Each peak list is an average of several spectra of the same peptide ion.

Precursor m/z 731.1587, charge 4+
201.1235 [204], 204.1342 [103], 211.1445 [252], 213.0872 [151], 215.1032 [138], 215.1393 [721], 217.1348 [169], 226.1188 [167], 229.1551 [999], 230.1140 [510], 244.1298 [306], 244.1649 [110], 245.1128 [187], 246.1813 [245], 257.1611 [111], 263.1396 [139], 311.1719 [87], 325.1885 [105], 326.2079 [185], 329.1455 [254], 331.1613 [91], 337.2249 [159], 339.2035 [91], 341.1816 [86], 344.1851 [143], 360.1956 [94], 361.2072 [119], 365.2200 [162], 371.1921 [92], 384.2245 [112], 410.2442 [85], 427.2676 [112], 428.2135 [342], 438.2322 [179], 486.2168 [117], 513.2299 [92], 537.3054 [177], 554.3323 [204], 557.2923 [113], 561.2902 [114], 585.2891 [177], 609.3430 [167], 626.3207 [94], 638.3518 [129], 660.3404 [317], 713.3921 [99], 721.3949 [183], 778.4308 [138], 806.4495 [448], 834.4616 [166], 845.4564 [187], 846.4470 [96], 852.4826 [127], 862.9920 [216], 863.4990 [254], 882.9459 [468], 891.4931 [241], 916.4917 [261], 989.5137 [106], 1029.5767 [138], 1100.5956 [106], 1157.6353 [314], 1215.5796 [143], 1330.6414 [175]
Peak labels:
204.1342	y2 +GK
660.3404	y6
845.4564	y8 +GK
916.4917	y9 +A
1029.5767	y10 +L
1157.6353	y12 +GA
721.3949	y15²⁺ +GNI
806.4495	y17²⁺ +GL
862.9920	y18²⁺ +L
384.2245	b4
554.3323	b6 +AV
438.2322	b5-NH3
537.3054	b6-NH3
257.1611	a3
230.1140	GTA internal
846.4470	y8 iso1
863.4990	y18²⁺ iso1
Peptide call: GNLVAVISN(+0.98)GTAVLGLGNIGALAGKPVMEGK
Probability: 90%
Modified residues: deamidation on N9
Molecular formula: C128H221N35O40S
Matched intensity: 30%
Backbone bonds with an ion: 11 of 30
Organism: Escherichia coli
Residues whose order the peaks leave open: G1-V4, A5-V6, I7-V13, G15-L16, G17-I19, G20-A21, G24-K25, P26-E29, G30-K31

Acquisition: Sample source (organism): Escherichia coli. Method used for fragmentation: HCD.